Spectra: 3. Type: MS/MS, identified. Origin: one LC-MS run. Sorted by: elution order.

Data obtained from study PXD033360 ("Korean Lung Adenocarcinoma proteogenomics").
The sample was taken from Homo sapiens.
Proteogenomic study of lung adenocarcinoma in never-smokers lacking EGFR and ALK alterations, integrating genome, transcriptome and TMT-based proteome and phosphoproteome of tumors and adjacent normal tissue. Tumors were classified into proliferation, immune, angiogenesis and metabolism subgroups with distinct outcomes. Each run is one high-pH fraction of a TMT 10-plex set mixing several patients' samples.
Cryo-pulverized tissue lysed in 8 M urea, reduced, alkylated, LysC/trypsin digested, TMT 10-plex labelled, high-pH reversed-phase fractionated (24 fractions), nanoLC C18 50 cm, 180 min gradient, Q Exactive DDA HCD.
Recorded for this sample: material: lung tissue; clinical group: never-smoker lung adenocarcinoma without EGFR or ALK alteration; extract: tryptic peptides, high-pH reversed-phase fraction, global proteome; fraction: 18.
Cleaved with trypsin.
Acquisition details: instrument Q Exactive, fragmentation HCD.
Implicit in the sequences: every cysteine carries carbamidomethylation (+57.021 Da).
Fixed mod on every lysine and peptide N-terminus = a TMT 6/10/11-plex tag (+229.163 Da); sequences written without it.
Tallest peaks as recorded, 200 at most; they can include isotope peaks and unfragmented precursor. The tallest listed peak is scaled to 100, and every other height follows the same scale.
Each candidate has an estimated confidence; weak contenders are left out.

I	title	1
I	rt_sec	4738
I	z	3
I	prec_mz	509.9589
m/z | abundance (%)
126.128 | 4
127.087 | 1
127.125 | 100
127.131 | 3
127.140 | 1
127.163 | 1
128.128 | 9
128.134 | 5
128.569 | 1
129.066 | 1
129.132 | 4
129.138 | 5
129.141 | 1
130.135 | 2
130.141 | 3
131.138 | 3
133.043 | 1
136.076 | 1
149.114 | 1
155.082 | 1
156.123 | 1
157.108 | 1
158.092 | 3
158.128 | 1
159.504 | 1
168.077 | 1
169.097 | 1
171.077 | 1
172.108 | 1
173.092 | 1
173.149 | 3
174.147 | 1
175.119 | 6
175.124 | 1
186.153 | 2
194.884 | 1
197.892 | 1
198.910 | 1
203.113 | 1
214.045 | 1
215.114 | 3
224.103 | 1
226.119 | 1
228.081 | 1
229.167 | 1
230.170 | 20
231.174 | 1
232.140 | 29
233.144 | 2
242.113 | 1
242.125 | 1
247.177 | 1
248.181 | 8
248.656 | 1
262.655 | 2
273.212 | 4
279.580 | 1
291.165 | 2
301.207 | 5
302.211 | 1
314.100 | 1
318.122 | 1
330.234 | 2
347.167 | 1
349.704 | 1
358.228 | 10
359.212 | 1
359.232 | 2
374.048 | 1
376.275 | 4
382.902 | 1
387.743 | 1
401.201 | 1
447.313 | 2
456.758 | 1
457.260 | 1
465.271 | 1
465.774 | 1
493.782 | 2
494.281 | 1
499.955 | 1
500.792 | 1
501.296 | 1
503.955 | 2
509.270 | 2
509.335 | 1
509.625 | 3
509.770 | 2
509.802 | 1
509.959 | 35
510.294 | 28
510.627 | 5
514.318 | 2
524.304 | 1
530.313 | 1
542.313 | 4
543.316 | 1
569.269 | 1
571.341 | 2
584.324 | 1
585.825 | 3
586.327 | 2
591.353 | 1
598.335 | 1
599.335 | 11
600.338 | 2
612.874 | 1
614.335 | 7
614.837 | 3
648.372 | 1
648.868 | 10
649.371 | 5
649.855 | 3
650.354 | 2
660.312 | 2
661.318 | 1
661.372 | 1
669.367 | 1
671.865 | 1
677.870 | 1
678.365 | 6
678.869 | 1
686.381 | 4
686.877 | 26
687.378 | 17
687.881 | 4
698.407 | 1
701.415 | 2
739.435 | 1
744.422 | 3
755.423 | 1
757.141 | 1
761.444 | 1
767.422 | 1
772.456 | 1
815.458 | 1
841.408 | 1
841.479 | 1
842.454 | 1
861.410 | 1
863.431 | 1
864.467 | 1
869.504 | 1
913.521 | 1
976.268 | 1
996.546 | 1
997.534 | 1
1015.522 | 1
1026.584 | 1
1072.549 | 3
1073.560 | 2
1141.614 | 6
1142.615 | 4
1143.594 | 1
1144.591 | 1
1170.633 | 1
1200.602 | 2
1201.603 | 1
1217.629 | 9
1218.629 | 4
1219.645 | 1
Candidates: {"AGPSGPAGKDGR": 0.99}
Explained peaks:
  127.125 tag reporter
  509.959 prec 3+
  232.140 y2
  510.294 prec 3+ M+1
  230.170 whole tag
  599.335 b5
  358.228 b2
  648.868 b10 2+
  128.128 tag reporter
  614.335 y11 2+
  175.119 y1
  301.207 b1
  128.134 tag reporter
  649.371 b10 2+ M+1
  510.627 prec 3+ M+2
  129.138 tag reporter
  126.128 tag reporter
  273.212 a1
  129.132 tag reporter
  542.313 b4
  158.092 y1-NH3
  215.114 y2-NH3
  127.131 tag reporter
  585.825 y10 2+
  131.138 tag reporter
  130.141 tag reporter
  614.837 y11 2+ M+1
  744.422 y5-NH3
  600.338 b5 M+1
  330.234 a2
  571.341 a5
  130.135 tag reporter
  514.318 a4
  493.782 y8 2+
  586.327 y10 2+ M+1
  503.955 prec-H2O 3+
  233.144 y2 M+1
  359.232 b2 M+1
  231.174 whole tag M+1
  815.458 y6-NH3
  755.423 internal PAGKDG
  767.422 b7
  127.087 internal GP-CO
  530.313 internal GKD
  761.444 y5
  347.167 y3
  494.281 y8 2+ M+1
  698.407 internal PAGKD
  1170.633 y10
  591.353 b9 2+
  242.113 internal GPS
  543.316 b4 M+1
  465.774 y7 2+ M+1
  456.758 y7-NH3 2+
  155.082 internal GP
  465.271 y7 2+
  302.211 b1 M+1
  226.119 internal GPA
  524.304 b4-H2O
  169.097 internal PA
  224.103 internal GPS-H2O
  157.108 y1-H2O
  129.141 tag reporter
  129.066 internal AG

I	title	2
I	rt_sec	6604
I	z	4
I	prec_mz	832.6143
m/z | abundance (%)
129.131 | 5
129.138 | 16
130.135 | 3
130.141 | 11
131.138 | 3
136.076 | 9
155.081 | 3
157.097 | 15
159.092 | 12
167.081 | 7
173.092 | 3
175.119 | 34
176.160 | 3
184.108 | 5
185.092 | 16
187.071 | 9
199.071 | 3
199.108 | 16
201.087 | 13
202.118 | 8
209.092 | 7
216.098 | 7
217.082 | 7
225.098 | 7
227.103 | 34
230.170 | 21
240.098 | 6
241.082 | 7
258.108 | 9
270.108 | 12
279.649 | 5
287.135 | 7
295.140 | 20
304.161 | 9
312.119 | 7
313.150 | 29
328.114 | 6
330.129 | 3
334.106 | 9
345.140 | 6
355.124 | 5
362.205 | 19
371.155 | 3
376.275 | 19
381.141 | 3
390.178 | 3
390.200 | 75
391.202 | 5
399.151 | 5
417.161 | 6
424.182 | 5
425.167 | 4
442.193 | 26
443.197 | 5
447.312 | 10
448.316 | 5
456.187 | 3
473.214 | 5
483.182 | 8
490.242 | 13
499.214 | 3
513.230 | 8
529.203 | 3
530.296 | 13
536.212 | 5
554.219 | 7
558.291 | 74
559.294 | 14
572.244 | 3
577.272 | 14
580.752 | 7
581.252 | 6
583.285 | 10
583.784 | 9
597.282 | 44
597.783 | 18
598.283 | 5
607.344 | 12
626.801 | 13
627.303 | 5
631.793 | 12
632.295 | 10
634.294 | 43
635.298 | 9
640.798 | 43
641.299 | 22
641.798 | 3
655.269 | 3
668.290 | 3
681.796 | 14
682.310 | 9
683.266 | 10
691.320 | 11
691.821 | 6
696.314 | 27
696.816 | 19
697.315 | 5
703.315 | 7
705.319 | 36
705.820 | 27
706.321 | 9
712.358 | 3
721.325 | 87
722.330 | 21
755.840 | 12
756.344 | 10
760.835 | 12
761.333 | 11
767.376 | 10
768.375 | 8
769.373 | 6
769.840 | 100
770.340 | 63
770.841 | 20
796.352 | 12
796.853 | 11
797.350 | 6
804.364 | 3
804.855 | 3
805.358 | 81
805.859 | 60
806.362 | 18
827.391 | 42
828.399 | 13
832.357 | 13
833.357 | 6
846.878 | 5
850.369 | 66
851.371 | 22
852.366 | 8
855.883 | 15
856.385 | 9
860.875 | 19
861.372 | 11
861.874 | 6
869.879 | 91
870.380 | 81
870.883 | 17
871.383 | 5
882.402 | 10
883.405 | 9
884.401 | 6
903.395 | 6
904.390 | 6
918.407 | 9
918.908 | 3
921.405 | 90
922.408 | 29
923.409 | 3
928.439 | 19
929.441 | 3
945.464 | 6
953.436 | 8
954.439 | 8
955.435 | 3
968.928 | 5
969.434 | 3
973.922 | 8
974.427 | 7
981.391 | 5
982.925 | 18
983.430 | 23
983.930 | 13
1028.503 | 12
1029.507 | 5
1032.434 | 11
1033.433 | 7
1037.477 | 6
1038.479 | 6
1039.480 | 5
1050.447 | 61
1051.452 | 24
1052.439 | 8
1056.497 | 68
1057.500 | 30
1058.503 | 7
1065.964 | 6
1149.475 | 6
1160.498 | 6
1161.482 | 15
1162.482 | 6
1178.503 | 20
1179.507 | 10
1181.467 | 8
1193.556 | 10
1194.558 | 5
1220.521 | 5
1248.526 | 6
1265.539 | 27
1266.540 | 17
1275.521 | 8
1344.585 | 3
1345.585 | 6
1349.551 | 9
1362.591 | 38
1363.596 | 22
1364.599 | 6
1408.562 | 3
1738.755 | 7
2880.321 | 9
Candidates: {"CPAPGDTQHSEEAEPEPSQEAESGSWER as its M+1 isotope": 0.99}
Explained peaks:
  769.840 b12 2+
  869.879 b14 2+
  921.405 y8
  721.325 y6
  870.380 b14 2+ M+1
  805.358 b13 2+
  390.200 b1
  558.291 b3
  1056.497 b8
  850.369 y7
  770.340 b12 2+ M+1
  1050.447 y9
  805.859 b13 2+ M+1
  597.282 b9 2+
  640.798 b10 2+
  634.294 y5
  827.391 b6
  1362.591 y12
  705.319 b11 2+
  227.103 internal EP
  175.119 y1
  1057.500 b8 M+1
  922.408 y8 M+1
  313.150 internal PSQ
  705.820 b11 2+ M+1
  1265.539 y11
  696.314 b11-H2O 2+
  442.193 internal EPSQ
  1051.452 y9 M+1
  983.430 b16 2+ M+1
  851.371 y7 M+1
  641.299 b10 2+ M+1
  1363.596 y12 M+1
  722.330 y6 M+1
  230.170 whole tag
  770.841 b12 2+ M+2
  295.140 internal PSQ-H2O
  1178.503 y10
  860.875 b14-H2O 2+
  696.816 b11-H2O 2+ M+1
  928.439 b7
  362.205 a1
  806.362 b13 2+ M+2
  597.783 b9 2+ M+1
  982.925 b16 2+
  1266.540 y11 M+1
  870.883 b14 2+ M+2
  199.108 internal EP-CO
  129.138 tag reporter
  185.092 internal PS
  1161.482 y10-NH3
  157.097 internal PS-CO
  577.272 y4
  681.796 y12 2+
  559.294 b3 M+1
  828.399 b6 M+1
  530.296 a3
  201.087 internal EA
  983.930 b16 2+ M+2
  490.242 y3
  760.835 b12-H2O 2+
  1028.503 a8
  270.108 internal PGD
  159.092 Imm-W
  631.793 b10-H2O 2+
  796.352 b13-H2O 2+
  1032.434 y9-H2O
  861.372 b14-H2O 2+ M+1
  761.333 b12-H2O 2+ M+1
  796.853 b13-H2O 2+ M+1
  130.141 tag reporter
  632.295 b10-H2O 2+ M+1
  1193.556 b9
  1179.507 y10 M+1
  918.407 b15 2+
  258.108 internal QE
  635.298 y5 M+1
  706.321 b11 2+ M+2
  304.161 y2
  483.182 internal HSEE
  973.922 b16-H2O 2+
  513.230 internal PSQEA
  287.135 y2-NH3
  225.098 internal HS
  167.081 internal PS-H2O
  1033.433 y9-H2O M+1
  217.082 internal DT
  1058.503 b8 M+2
  209.092 internal EP-H2O
  312.119 internal EEA-H2O
  703.315 y6-H2O
  974.427 b16-H2O 2+ M+1
  580.752 y10-H2O 2+
  1738.755 b14
  216.098 internal SQ
  797.350 b13-H2O 2+ M+2
  1038.479 b8-H2O
  903.395 y8-H2O
  1160.498 y10-H2O
  1345.585 y12-H2O M+1
  861.874 b14-H2O 2+ M+2
  581.252 y10-H2O 2+ M+1
  417.161 internal SEEA
  345.140 internal DTQ
  1065.964 b18-H2O 2+
  1162.482 y10-NH3 M+1
  240.098 internal QE-H2O
  1364.599 y12 M+2
  1029.507 a8 M+1
  1194.558 b9 M+1
  598.283 b9 2+ M+2
  473.214 y3-NH3
  391.202 b1 M+1
  871.383 b14 2+ M+3
  129.131 tag reporter
  1039.480 b8-H2O M+1
  697.315 b11-H2O 2+ M+2
  443.197 internal EPSQ M+1
  131.138 tag reporter
  641.798 b10 2+ M+2
  923.409 y8 M+2
  1344.585 y12-H2O
  155.081 internal PG
  199.071 internal DT-H2O
  173.092 internal EA-CO
  371.155 internal PGDT
  929.441 b7 M+1
  499.214 internal PGDTQ
  918.908 b15 2+ M+1
  130.135 tag reporter
  330.129 internal EEA
  668.290 internal PEPSQE
  712.358 b5

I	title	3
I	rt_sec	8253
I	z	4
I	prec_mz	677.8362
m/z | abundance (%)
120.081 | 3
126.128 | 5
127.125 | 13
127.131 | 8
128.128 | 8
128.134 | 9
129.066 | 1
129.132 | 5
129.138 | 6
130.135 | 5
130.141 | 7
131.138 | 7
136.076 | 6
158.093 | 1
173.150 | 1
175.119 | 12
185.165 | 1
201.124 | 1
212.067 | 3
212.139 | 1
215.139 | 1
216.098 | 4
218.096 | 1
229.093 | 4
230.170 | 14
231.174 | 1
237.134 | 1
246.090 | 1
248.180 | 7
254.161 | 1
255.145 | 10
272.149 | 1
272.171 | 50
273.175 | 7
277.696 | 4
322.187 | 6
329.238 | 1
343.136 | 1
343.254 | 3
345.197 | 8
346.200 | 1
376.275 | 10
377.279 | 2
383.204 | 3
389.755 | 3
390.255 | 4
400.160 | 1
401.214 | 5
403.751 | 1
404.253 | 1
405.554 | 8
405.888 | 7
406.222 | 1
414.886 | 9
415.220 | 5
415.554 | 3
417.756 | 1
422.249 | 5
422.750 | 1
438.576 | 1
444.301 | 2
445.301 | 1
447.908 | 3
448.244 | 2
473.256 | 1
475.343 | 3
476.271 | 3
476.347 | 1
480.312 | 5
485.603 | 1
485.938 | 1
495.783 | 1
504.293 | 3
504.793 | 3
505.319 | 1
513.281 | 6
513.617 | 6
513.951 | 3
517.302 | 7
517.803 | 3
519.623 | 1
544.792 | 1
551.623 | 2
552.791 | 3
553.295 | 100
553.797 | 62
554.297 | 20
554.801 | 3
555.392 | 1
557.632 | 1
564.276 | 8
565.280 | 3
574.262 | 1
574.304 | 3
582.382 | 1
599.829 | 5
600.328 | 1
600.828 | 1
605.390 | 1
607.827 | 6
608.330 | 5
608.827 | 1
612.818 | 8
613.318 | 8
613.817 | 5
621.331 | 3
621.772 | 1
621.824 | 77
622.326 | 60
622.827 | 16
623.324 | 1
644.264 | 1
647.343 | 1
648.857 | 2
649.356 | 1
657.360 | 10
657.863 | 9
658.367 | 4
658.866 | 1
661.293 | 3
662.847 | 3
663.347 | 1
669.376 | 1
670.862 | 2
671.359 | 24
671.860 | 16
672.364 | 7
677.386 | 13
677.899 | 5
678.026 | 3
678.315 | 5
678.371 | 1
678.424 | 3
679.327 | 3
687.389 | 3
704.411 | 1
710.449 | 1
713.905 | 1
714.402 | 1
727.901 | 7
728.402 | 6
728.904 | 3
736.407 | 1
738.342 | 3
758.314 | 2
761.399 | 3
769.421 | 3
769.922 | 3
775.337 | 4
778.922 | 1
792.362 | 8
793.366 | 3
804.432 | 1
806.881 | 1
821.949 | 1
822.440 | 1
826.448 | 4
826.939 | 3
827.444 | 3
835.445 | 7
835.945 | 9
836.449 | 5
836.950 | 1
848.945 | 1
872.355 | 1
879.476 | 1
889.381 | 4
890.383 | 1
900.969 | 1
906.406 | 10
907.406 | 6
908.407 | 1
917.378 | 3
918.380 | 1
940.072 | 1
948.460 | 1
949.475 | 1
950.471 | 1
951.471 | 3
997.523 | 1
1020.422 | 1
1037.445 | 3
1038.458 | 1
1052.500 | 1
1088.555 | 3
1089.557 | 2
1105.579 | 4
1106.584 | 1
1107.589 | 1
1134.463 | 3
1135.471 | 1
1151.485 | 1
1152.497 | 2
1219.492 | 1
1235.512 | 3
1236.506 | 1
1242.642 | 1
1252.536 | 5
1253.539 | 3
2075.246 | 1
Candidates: {"DQTIRFDHVITNMNNNYEPR as its M+2 isotope": 0.99}
Explained peaks:
  553.295 b7 2+
  621.824 b8 2+
  553.797 b7 2+ M+1
  622.326 b8 2+ M+1
  272.171 y2
  671.359 b9 2+
  554.297 b7 2+ M+2
  622.827 b8 2+ M+2
  671.860 b9 2+ M+1
  230.170 whole tag
  127.125 tag reporter
  175.119 y1
  255.145 y2-NH3
  906.406 y7
  835.945 b12 2+ M+1
  414.886 b8 3+
  128.134 tag reporter
  792.362 y6
  127.131 tag reporter
  345.197 b1
  613.318 b8-H2O 2+ M+1
  564.276 y4
  612.818 b8-H2O 2+
  128.128 tag reporter
  131.138 tag reporter
  130.141 tag reporter
  273.175 y2 M+1
  727.901 b10 2+
  835.445 b12 2+
  672.364 b9 2+ M+2
  907.406 y7 M+1
  136.076 Imm-Y
  728.402 b10 2+ M+1
  129.138 tag reporter
  130.135 tag reporter
  126.128 tag reporter
  415.220 b8 3+ M+1
  129.132 tag reporter
  1252.536 y10
  613.817 b8-H2O 2+ M+2
  836.449 b12 2+ M+2
  401.214 y3
  422.249 b5 2+
  229.093 internal NN
  1105.579 b7
  889.381 y7-NH3
  216.098 internal TN
  775.337 y6-NH3
  769.922 b11-H2O 2+ M+1
  826.939 b12-NH3 2+
  728.904 b10 2+ M+2
  1088.555 b7-NH3
  1253.539 y10 M+1
  565.280 y4 M+1
  574.304 b3
  769.421 b11-H2O 2+
  447.908 b9 3+
  1037.445 y8
  120.081 Imm-F
  662.847 b9-NH3 2+
  1235.512 y10-NH3
  1134.463 y9-NH3
  793.366 y6 M+1
  661.293 y5-NH3
  554.801 b7 2+ M+3
  415.554 b8 3+ M+2
  383.204 y3-H2O
  687.389 b4
  827.444 b12-NH3 2+ M+1
  1089.557 b7-NH3 M+1
  1152.497 y9 M+1
  448.244 b9 3+ M+1
  663.347 b9-NH3 2+ M+1
  1151.485 y9
  158.093 y1-NH3
  669.376 b4-H2O
  1106.584 b7 M+1
  900.969 b13 2+
  949.475 b14-NH3 2+
  343.136 internal NNN
  1242.642 b8
  890.383 y7-NH3 M+1
  218.096 internal NM-CO
  1020.422 y8-NH3
  1135.471 y9-NH3 M+1
  346.200 b1 M+1
  246.090 internal NM
  231.174 whole tag M+1
  485.603 b10 3+
  908.407 y7 M+2
  1107.589 b7 M+2
  836.950 b12 2+ M+3
  400.160 internal FDH
  237.134 internal HV
  422.750 b5 2+ M+1
  623.324 b8 2+ M+3
  215.139 internal TI
  254.161 y2-H2O
  1236.506 y10-NH3 M+1
  485.938 b10 3+ M+1
  495.783 b6 2+
  473.256 b2